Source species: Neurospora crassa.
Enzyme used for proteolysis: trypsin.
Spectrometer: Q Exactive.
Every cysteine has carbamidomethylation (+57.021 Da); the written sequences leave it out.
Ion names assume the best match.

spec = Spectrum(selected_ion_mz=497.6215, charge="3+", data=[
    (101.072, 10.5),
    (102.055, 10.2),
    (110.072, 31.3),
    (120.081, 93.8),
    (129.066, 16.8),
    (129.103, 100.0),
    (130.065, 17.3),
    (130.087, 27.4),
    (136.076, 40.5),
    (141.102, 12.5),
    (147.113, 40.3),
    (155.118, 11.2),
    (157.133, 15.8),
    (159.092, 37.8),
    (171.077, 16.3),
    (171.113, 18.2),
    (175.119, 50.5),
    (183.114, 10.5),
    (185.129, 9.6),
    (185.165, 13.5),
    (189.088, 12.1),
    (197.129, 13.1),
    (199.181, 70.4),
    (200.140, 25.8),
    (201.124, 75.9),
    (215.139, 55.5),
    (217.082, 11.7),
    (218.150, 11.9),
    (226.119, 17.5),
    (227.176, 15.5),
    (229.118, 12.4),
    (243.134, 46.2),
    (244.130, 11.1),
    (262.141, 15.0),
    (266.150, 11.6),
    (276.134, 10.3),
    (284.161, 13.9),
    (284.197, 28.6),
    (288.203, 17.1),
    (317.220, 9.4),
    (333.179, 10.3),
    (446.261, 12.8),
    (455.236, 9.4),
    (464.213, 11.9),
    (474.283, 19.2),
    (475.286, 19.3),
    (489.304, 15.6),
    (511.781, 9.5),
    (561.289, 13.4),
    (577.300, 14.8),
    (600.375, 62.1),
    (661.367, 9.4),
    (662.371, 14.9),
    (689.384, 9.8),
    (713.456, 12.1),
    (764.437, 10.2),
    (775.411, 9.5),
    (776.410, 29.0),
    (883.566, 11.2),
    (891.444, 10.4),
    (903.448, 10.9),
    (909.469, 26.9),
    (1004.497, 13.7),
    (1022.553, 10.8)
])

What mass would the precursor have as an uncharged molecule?
Subtract 1.00728 from the m/z and multiply the result by 3: 1489.843 Da.

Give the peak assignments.
147.11 [y1 +K] | 262.14 [y2 +D] | 333.18 [y3 +A] | 446.26 [y4 +I] | 561.29 [y5 +D] | 689.38 [y6 +K] | 909.47 [y8 +GY] | 455.24 [y8^2+] | 1022.55 [y9 +L] | 511.78 [y9^2+] | 227.18 [b2 +II] | 129.10 [y1-H2O] | 130.09 [y1-NH3] | 244.13 [y2-H2O] | 199.18 [a2] | 284.20 [int. LLG] | 464.21 [int. GYKD] | 102.06 [immonium E] | 136.08 [immonium Y]

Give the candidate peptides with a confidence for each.
* IIELLGYKDIADK (0.99)

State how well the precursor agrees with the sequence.
The theoretical value, m/z 497.6203, yields a relative error of +2.3 ppm.